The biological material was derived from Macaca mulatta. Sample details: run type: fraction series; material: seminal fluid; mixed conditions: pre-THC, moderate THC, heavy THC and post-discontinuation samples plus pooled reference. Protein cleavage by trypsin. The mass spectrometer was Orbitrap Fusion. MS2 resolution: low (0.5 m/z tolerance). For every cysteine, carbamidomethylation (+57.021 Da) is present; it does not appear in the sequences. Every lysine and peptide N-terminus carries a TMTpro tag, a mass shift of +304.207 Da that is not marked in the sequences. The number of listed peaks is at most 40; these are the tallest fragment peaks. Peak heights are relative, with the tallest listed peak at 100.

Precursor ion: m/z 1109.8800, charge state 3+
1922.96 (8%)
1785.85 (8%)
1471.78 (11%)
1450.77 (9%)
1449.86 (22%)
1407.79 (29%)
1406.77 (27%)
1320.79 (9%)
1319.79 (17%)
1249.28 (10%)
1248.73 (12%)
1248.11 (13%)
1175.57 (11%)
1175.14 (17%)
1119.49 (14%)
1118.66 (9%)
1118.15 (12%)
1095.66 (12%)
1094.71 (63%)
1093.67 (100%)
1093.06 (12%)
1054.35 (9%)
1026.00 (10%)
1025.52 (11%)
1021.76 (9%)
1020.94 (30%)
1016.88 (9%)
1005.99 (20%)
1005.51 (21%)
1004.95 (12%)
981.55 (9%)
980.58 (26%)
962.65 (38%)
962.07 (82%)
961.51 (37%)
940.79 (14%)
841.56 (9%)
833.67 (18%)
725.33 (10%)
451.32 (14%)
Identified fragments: 451.32 = y(1) +K, 841.56 = y(4) +MCV, 961.51 = y(13)++, 1004.95 = y(14)++ +S, 1118.15 = y(16)++ +PE, 1248.11 = y(18)++ +FL, 980.58 = b(6), 1093.67 = b(7) +L, 1319.79 = b(9) +PE, 1406.77 = b(10) +S, 962.65 = b(6)-H2O, 981.55 = b(6) M+1, 1094.71 = b(7) M+1, 1320.79 = b(9) M+1, 1407.79 = b(10) M+1
Peptide call: GADWVFLPESPPEQGWEEQMCVK
Confidence in the match: probable
Mass error: -1.7 ppm
Intensity explained: 51%
Backbone bonds with an ion: 7 of 22
Observed mass: 3326.618 Da